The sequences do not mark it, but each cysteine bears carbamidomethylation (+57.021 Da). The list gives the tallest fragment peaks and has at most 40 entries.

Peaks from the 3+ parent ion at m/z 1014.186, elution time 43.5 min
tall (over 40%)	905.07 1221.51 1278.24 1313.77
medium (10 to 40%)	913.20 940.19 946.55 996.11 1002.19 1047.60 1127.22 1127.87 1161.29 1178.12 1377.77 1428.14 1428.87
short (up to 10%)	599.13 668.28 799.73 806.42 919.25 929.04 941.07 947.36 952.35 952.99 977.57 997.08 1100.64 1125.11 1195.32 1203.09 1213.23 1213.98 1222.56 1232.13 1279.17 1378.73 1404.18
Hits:
* GQTQALSTCTLAPLGEHQIIDGLGMVDSK [99%]
Mods: only the fixed ones; Molecular formula: C128H214N36O45S2; Monoisotopic mass: 3039.5005 Da; Explained intensity: 71%; Bonds covered: 13 of 28; Protein match: Polyribonucleotide nucleotidyltransferase (pnp, A0A2T5IRH4); Organism: Trichococcus patagoniensis; Order not shown by the fragments: G1-Q2, T10-L11, P13-L14, G15-L23, G24-D27, S28-K29
Peak assignments: 799.73 is y15++, 905.07 is y17++, 940.19 is y18++, 1047.60 is y20++, 1127.22 is y21++, 1178.12 is y22++, 1221.51 is y23++, 1278.24 is y24++, 1313.77 is y25++, 1377.77 is y26++, 1428.14 is y27++, 952.35 is y27+++, 599.13 is b6, 1161.29 is b11, 1203.09 is b23++, 1404.18 is b27++, 668.28 is b7-H2O, 919.25 is a9

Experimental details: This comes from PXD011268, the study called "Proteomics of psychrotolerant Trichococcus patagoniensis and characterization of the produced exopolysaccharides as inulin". Derived from Trichococcus patagoniensis. The sample: strain: DSM 18806T; material: cells; treatment: growth at 30 °C; extract: French press lysate, in-gel tryptic digest; fraction: gel slice a. The proteins were cleaved with trypsin. How were the spectra acquired? On LTQ Orbitrap, using CID. Low-resolution MS/MS; allow 0.5 m/z on fragment masses.